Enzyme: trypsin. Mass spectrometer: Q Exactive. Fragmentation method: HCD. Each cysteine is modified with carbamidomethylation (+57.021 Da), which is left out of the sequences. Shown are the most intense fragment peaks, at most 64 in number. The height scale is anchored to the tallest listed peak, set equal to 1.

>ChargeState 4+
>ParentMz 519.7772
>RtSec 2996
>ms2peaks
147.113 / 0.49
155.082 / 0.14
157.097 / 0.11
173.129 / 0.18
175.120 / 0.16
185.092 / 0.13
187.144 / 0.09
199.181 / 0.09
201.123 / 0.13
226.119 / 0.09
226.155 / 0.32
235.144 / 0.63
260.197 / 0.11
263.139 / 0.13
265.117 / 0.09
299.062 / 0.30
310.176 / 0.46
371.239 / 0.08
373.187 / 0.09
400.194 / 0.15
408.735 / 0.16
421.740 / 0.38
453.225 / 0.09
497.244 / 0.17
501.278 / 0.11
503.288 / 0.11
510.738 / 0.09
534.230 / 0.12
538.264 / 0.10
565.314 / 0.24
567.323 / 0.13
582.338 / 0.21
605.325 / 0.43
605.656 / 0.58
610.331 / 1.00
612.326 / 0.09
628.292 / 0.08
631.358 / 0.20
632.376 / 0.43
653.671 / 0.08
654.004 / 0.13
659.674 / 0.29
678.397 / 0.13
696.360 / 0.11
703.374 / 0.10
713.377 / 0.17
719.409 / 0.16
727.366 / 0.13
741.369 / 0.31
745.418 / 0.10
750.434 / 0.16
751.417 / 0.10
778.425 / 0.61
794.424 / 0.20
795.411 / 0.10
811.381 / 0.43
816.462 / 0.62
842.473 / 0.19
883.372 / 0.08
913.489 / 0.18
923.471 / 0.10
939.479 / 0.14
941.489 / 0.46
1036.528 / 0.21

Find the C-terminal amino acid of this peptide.
Lysine, written K.

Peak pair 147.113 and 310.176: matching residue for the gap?
Subtraction gives 163.063, which matches the residue mass of tyrosine (Y) (163.063).

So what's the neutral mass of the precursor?
2075.080 Da, from (m/z − 1.00728) × 4.

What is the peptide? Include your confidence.
VYTIRPYFPKDEASVYK - very high, 99%

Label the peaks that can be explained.
147.11	y1
235.14	a2
263.14	b2
310.18	y2
371.24	internal-TIR
567.32	y5
605.33	y15+++
605.66	y15+++ iso1
628.29	internal-PKDEAS
659.67	y16+++
696.36	y6
811.38	y7
939.48	y8
1036.53	y9

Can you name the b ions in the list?
b2.

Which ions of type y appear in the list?
y1, y2, y5, y6, y7, y8, y9, y15 and y16.